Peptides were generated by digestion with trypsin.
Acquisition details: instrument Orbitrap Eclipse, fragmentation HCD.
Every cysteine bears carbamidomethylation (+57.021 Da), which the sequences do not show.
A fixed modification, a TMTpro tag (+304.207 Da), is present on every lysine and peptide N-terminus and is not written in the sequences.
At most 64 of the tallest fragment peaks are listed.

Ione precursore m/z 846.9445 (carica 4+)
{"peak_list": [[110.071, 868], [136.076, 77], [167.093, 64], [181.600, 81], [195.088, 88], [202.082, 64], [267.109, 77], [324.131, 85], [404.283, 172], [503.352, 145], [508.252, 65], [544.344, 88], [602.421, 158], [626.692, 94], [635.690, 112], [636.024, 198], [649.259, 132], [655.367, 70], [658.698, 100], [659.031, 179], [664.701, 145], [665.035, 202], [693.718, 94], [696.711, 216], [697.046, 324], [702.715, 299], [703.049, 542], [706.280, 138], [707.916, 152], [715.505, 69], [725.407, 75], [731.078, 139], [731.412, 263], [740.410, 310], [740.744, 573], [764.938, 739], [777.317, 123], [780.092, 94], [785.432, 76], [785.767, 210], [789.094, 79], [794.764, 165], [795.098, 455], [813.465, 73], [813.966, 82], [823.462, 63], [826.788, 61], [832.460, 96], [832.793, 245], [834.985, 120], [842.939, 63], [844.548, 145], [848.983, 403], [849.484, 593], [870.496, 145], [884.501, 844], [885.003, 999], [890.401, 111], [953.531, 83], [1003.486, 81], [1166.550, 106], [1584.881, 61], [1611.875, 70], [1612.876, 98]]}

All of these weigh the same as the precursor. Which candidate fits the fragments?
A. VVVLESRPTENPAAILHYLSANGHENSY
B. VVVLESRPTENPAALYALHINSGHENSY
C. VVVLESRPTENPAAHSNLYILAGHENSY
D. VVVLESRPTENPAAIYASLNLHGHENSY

Choose C, VVVLESRPTENPAAHSNLYILAGHENSY. Tally of matched b and y ions: 13 for A, 13 for B, 23 for C and 13 for D.

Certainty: 0.99
Interpreted peaks:
y5: 649.26
y6: 706.28
y7: 777.32
y8: 890.40
y9: 1003.49
y10: 1166.55
b1: 404.28
b2: 503.35
b3: 602.42
b4: 715.51
b5: 844.55
b7 2+: 544.34
b10 2+: 707.92
b11 2+: 764.94
b12 2+: 813.47
b13 2+: 848.98
b14 2+: 884.50
b15 3+: 635.69
b16 3+: 664.70
b17 3+: 702.72
b18 3+: 740.41
b19 3+: 794.76
b20 3+: 832.46
internal-GH-CO: 167.09
internal-GH: 195.09
internal-SN: 202.08
internal-HE: 267.11
internal-GHE: 324.13
H immonium: 110.07
Y immonium: 136.08
b15 3+ 13C: 636.02
b16 3+ 13C: 665.04
b17 3+ 13C: 703.05
b18 3+ 13C: 740.74
b19 3+ 13C: 795.10
b12 2+ 13C: 813.97
b20 3+ 13C: 832.79
b13 2+ 13C: 849.48
b14 2+ 13C: 885.00